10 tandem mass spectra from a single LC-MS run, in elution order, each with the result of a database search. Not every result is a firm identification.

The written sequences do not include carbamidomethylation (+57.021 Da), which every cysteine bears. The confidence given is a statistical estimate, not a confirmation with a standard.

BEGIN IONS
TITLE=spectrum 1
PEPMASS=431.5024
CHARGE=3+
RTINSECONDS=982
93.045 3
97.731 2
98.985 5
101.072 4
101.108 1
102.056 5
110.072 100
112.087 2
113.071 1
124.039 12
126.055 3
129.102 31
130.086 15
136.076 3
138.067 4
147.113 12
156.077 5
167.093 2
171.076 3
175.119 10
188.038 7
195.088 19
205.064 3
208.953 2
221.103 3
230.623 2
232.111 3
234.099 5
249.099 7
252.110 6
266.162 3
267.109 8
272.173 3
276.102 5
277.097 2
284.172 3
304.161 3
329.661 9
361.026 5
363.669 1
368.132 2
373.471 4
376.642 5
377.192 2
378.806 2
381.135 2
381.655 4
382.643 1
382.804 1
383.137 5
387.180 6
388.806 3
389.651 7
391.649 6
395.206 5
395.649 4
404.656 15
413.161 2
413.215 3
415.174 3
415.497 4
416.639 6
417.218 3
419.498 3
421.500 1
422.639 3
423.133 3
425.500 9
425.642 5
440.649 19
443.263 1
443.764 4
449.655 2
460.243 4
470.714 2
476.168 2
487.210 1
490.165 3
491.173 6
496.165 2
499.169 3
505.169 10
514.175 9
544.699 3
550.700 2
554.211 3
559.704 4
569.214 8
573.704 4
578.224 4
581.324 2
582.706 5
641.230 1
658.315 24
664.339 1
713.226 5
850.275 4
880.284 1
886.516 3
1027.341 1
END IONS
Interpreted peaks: 147.113 (y1) | 284.172 (y2) | 413.215 (y3) | 578.224 (y10^2+) | 195.088 (b2) | 252.110 (b3) | 415.174 (b4) | 880.284 (b8) | 440.649 (b8^2+) | 505.169 (b9^2+) | 573.704 (b10^2+) | 129.102 (y1-H2O) | 130.086 (y1-NH3) | 266.162 (y2-H2O) | 395.206 (y3-H2O) | 569.214 (y10-H2O^2+) | 234.099 (b3-H2O) | 496.165 (b9-H2O^2+) | 167.093 (a2) | 387.180 (a4) | 425.500 (precursor-H2O^3+) | 101.072 (Q immonium) | 101.108 (K immonium) | 102.056 (E immonium) | 110.072 (H immonium) | 136.076 (Y immonium)
Possible peptides:
  HGGYQPSDEHK and a calcium ion in place of two protons (+37.947 Da), position not fixed by the fragments 90%
Organism: Mus musculus

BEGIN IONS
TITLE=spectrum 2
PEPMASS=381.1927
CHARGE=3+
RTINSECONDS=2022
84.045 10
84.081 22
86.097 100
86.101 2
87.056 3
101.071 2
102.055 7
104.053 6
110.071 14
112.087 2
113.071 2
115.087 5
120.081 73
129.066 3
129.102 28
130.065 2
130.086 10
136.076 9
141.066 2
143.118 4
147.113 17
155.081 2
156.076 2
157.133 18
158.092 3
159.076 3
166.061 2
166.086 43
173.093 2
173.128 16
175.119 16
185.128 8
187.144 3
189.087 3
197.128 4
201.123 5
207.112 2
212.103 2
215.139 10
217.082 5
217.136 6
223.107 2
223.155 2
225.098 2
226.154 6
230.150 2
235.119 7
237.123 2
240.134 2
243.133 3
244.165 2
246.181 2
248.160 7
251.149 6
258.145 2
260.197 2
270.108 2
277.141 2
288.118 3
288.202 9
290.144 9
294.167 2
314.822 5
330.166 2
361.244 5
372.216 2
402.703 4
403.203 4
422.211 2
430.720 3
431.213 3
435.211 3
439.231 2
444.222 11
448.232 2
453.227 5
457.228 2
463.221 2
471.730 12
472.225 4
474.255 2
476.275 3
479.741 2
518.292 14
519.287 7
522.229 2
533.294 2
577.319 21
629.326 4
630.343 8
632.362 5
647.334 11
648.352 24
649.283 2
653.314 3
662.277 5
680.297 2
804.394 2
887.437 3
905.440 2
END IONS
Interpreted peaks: 166.086 (y1) | 237.123 (y2) | 226.154 (b2) | 804.394 (b8) | 402.703 (b8^2+) | 905.440 (b9) | 453.227 (b9^2+) | 887.437 (b9-H2O) | 444.222 (b9-H2O^2+) | 479.741 (b10-H2O^2+) | 270.108 (SEA-H2O internal) | 288.118 (SEA internal) | 522.229 (PHSEA internal) | 84.045 (E-H2O immonium) | 84.081 (K-NH3 immonium) | 102.055 (E immonium) | 110.071 (H immonium) | 120.081 (F immonium)
Possible peptides:
  PKPHSEAGTAF 30%
  another sequence or form 70%

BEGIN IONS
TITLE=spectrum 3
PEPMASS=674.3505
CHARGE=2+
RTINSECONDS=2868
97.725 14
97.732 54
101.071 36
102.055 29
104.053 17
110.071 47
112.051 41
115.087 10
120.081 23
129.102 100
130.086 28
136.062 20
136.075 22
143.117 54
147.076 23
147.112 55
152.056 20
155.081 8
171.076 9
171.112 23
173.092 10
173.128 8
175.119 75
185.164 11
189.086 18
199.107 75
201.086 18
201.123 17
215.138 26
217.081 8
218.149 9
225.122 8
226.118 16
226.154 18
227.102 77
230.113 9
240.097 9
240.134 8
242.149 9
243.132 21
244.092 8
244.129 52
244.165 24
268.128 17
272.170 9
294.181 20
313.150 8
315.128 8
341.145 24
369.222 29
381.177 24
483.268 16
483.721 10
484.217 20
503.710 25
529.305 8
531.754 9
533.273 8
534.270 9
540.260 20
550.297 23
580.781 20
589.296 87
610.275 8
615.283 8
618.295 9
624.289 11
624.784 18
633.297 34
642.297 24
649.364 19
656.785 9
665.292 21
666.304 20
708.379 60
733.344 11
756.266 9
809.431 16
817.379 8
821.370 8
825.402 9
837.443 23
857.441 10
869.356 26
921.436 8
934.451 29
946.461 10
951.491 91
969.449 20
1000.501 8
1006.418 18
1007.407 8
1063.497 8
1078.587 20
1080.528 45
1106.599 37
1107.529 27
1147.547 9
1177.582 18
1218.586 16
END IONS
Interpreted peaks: 147.112 (y1) | 294.181 (y2) | 550.297 (y4) | 649.364 (y5) | 837.443 (y7) | 951.491 (y8) | 1080.528 (y9) | 1177.582 (y10) | 589.296 (y10^2+) | 171.112 (b2) | 129.102 (y1-H2O) | 130.086 (y1-NH3) | 533.273 (y4-NH3) | 1063.497 (y9-NH3) | 580.781 (y10-NH3^2+) | 143.117 (a2) | 341.145 (PEN internal) | 101.071 (Q immonium) | 102.055 (E immonium) | 120.081 (F immonium)
Possible peptides:
  AVPENSTVQQFK 99%
Organism: Mus musculus; Residues the ladder does not order: A1-V2, S6-T7

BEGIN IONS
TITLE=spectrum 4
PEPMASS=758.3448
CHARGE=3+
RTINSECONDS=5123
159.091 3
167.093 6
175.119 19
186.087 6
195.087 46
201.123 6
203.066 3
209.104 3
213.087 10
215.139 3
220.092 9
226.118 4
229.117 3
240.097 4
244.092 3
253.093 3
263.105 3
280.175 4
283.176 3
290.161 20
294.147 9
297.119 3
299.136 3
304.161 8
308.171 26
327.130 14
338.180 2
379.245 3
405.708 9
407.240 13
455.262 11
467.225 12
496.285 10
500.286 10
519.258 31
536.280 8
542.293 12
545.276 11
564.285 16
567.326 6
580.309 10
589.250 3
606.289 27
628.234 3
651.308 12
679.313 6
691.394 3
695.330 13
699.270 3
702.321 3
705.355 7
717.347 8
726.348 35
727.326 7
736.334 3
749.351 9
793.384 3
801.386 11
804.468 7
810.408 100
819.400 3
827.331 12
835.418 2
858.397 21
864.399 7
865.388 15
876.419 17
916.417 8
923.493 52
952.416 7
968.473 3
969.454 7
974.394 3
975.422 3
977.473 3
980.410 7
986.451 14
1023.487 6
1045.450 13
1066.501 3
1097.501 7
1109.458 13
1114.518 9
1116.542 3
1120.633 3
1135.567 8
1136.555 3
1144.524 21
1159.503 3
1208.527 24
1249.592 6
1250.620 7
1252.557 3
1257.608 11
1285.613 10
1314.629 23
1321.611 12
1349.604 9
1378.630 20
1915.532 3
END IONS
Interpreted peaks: 175.119 (y1) | 304.161 (y2) | 467.225 (y3) | 580.309 (y4) | 695.330 (y5) | 858.397 (y6) | 986.451 (y7) | 1114.518 (y8) | 201.123 (b2) | 338.180 (b3) | 699.270 (b6) | 827.331 (b7) | 974.394 (b8) | 1159.503 (b10) | 1097.501 (y8-NH3)
Possible peptides:
  TVHDMDQFGQQQYDIYER 90%
Organism: Mus musculus; Residues the ladder does not order: T1-V2, D4-D6, G9-Q10

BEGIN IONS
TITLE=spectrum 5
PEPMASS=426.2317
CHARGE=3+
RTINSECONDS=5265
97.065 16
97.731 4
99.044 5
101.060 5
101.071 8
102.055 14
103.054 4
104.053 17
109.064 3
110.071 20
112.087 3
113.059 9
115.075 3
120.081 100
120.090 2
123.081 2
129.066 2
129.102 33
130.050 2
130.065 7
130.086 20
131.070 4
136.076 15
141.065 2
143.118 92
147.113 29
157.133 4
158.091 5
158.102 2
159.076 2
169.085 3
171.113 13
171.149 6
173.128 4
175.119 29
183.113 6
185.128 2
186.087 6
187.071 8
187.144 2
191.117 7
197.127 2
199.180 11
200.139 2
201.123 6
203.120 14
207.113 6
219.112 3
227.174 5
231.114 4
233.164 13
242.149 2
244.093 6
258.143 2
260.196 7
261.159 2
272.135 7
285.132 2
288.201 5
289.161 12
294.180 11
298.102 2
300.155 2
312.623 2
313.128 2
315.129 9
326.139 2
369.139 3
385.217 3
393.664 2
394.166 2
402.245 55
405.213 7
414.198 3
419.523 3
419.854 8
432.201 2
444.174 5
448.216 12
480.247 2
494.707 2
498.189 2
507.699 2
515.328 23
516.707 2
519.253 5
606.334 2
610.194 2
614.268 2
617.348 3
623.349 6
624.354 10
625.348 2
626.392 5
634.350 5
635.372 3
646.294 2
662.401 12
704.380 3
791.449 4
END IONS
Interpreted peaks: 175.119 (y1) | 289.161 (y2) | 402.245 (y3) | 515.328 (y4) | 662.401 (y5) | 791.449 (y6) | 171.113 (b2) | 414.198 (b4) | 158.091 (y1-NH3) | 272.135 (y2-NH3) | 385.217 (y3-NH3) | 143.118 (a2) | 186.087 (AN internal) | 199.180 (IL-CO internal) | 227.174 (IL internal) | 233.164 (FI-CO internal) | 244.093 (NE internal) | 261.159 (FI internal) | 315.129 (ANE internal) | 444.174 (NEAE internal) | 102.055 (E immonium) | 112.087 (R-NH3 immonium) | 120.081 (F immonium)
Possible peptides:
  VANEAEFILNR picked at isotope +1 90%
Organism: Mus musculus; Residues the ladder does not order: V1-A2, N3-E4

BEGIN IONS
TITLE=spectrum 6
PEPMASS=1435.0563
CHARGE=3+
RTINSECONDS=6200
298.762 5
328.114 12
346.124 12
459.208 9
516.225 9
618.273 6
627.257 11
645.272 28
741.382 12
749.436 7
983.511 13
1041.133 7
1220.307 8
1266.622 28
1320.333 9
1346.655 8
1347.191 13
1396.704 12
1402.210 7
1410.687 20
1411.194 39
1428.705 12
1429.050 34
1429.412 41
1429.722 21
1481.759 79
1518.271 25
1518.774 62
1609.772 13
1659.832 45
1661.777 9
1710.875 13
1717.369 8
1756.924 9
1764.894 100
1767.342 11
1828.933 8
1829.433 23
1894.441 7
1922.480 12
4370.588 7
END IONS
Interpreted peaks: 1481.759 (y13) | 741.382 (y13^2+) | 1710.875 (y15) | 1518.271 (y28^2+) | 1659.832 (y31^2+) | 1764.894 (y33^2+) | 1828.933 (y34^2+) | 346.124 (b3) | 459.208 (b4) | 516.225 (b5) | 645.272 (b6) | 983.511 (b9) | 1266.622 (b12) | 1410.687 (b27^2+) | 328.114 (b3-H2O) | 627.257 (b6-H2O) | 1428.705 (precursor-NH3^3+) | 1411.194 (b27^2+ 13C) | 1429.050 (precursor-NH3^3+ 13C) | 1518.774 (y28^2+ 13C) | 1829.433 (y34^2+ 13C)
Possible peptides:
  DTELGEKPLPADASEQGRPSTAIQVTQPPASVLEQEQVER picked at isotope +2 90%
Organism: Mus musculus; Residues the ladder does not order: D1-E3, P8-L9, P10-D12, A13-V25, T26-Q27, P28-R40

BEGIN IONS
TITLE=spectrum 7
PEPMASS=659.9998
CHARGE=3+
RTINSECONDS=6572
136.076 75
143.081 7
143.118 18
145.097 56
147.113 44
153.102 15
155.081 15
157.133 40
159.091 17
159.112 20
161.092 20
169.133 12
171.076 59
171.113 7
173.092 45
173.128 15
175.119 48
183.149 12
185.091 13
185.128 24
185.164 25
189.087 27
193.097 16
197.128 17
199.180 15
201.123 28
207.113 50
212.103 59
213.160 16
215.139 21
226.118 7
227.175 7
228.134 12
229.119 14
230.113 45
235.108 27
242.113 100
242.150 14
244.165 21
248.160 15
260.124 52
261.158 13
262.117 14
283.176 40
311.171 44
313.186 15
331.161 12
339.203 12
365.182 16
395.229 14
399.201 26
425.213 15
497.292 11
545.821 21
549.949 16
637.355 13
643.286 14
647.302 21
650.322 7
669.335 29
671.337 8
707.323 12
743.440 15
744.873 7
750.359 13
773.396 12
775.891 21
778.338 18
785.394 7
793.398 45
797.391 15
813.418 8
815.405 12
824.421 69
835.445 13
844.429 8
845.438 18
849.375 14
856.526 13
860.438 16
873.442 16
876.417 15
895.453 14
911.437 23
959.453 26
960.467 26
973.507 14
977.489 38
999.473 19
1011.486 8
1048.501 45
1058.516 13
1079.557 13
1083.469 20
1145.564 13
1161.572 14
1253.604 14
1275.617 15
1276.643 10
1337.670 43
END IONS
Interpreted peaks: 147.113 (y1) | 248.160 (y2) | 395.229 (y3) | 637.355 (y5) | 999.473 (y8) | 1337.670 (y11) | 669.335 (y11^2+) | 775.891 (y14^2+) | 824.421 (y15^2+) | 895.453 (y17^2+) | 189.087 (b2) | 260.124 (b3) | 331.161 (b4) | 171.076 (b2-H2O) | 242.113 (b3-H2O) | 161.092 (a2) | 212.103 (PGG internal) | 226.118 (APG internal) | 230.113 (SAA internal) | 311.171 (PGGV internal) | 339.203 (PLQ internal)
Possible peptides:
  TSAAPGGVPLQPQDLEFTK and a sodium ion in place of a proton (+21.982 Da), position not fixed by the fragments 90%
Organism: Mus musculus

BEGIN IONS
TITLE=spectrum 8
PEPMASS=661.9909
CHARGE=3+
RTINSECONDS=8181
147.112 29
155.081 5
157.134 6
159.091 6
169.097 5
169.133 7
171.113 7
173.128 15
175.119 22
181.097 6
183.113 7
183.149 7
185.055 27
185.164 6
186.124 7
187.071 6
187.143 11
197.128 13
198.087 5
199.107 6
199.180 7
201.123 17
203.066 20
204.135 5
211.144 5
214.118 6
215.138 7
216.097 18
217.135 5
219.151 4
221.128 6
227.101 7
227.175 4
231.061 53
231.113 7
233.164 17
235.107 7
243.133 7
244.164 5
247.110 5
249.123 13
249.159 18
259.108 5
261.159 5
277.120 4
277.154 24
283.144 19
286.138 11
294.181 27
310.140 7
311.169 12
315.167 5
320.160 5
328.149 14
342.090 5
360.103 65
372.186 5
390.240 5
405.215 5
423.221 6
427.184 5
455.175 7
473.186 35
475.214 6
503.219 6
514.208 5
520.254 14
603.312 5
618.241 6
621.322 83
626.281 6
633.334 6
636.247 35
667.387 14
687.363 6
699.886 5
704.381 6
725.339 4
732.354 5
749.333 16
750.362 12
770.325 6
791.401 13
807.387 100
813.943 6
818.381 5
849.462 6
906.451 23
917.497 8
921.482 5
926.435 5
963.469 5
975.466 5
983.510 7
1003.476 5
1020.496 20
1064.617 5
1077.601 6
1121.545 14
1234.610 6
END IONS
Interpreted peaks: 147.112 (y1) | 294.181 (y2) | 423.221 (y3) | 621.322 (y5) | 750.362 (y6) | 807.387 (y7) | 906.451 (y8) | 1020.496 (y9) | 1121.545 (y10) | 231.061 (b2) | 360.103 (b3) | 473.186 (b4) | 636.247 (b5) | 749.333 (b6) | 963.469 (b8) | 277.154 (y2-NH3) | 405.215 (y3-H2O) | 603.312 (y5-H2O) | 732.354 (y6-H2O) | 1003.476 (y9-NH3) | 342.090 (b3-H2O) | 455.175 (b4-H2O) | 618.241 (b5-H2O) | 203.066 (a2) | 171.113 (PT-CO internal) | 181.097 (PT-H2O internal) | 186.124 (NV-CO internal) | 187.071 (GE internal) | 187.143 (LT-CO internal) | 197.128 (LT-H2O internal) | 198.087 (TN-H2O internal) | 199.107 (PT internal) | 199.180 (IL-CO internal) | 214.118 (NV internal) | 215.138 (LT internal) | 216.097 (TN internal) | 227.101 (EP internal) | 227.175 (IL internal) | 243.133 (EL internal) | 249.123 (EF-CO internal) | 259.108 (EF-H2O internal) | 277.120 (EF internal) | 286.138 (VGE internal) | 310.140 (EPT-H2O internal) | 315.167 (TNV internal) | 328.149 (EPT internal) | 372.186 (TNVG internal) | 390.240 (LYI internal) | 475.214 (PTEF internal)
Possible peptides:
  DDELYILTNVGEPTEFK picked at isotope +1 99%
Organism: Mus musculus; Residues the ladder does not order: P13-T14

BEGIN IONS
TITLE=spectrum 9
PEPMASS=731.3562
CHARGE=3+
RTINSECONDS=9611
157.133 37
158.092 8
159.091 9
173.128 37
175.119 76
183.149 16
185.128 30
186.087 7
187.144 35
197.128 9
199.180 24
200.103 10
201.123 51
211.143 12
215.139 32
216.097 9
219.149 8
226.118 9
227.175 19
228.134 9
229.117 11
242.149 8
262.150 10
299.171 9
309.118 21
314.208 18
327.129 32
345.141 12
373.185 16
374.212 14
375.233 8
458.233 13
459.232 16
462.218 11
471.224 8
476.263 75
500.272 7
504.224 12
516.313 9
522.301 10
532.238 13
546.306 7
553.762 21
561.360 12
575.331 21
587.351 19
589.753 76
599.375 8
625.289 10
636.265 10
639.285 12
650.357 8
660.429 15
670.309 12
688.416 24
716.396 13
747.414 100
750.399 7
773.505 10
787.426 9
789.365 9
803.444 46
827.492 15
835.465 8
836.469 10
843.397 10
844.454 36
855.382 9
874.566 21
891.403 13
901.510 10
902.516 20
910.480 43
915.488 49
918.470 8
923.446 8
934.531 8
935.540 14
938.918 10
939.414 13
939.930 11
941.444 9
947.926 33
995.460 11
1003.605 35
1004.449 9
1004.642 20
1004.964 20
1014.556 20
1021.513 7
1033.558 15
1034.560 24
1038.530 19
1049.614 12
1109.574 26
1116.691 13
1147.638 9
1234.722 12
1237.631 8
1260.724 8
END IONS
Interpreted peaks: 175.119 (y1) | 516.313 (y4) | 587.351 (y5) | 716.396 (y6) | 787.426 (y7) | 844.454 (y8) | 915.488 (y9) | 1014.556 (y10) | 855.382 (y16^2+) | 947.926 (y18^2+) | 185.128 (b2) | 636.265 (b6) | 158.092 (y1-NH3) | 938.918 (y18-H2O^2+) | 939.414 (y18-NH3^2+) | 995.460 (y19-H2O^2+) | 157.133 (a2) | 200.103 (AGA internal) | 228.134 (VAG internal) | 299.171 (INA internal)
Possible peptides:
  ALINADELANDVAGAEALLDR and a calcium ion in place of two protons (+37.947 Da), position not fixed by the fragments 90%
Organism: Mus musculus

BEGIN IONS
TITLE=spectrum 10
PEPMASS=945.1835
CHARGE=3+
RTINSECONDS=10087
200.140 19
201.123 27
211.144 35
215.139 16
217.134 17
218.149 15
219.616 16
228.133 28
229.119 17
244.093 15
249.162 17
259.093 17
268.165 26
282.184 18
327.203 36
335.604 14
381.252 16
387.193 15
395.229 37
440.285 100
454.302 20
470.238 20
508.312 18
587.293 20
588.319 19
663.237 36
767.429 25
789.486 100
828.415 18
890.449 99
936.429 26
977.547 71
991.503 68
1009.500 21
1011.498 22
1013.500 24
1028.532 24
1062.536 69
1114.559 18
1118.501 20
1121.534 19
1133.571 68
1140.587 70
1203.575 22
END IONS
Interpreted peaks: 395.229 (y3) | 508.312 (y4) | 789.486 (y7) | 977.547 (y9) | 228.133 (b2) | 327.203 (b3) | 440.285 (b4) | 200.140 (a2) | 268.165 (IPG internal)
Possible peptides:
  QVVLIPGLISGLEEDQYGMPLAIFTK picked at isotope +2 90%
Organism: Mus musculus; Residues the ladder does not order: Q1-V2, I5-Y17, G18-M19, P20-A22, F24-K26

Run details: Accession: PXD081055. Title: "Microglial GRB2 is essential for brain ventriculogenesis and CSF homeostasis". Species of origin: Mus musculus. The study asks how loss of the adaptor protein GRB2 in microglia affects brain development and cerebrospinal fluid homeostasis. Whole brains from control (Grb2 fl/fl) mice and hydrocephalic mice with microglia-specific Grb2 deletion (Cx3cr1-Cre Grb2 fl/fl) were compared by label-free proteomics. Sample details: material: whole brain; genotype: wild type (Grb2 fl/fl control). The peptides come from proteins digested with trypsin. Instrument: Q Exactive Plus; fragmentation: HCD.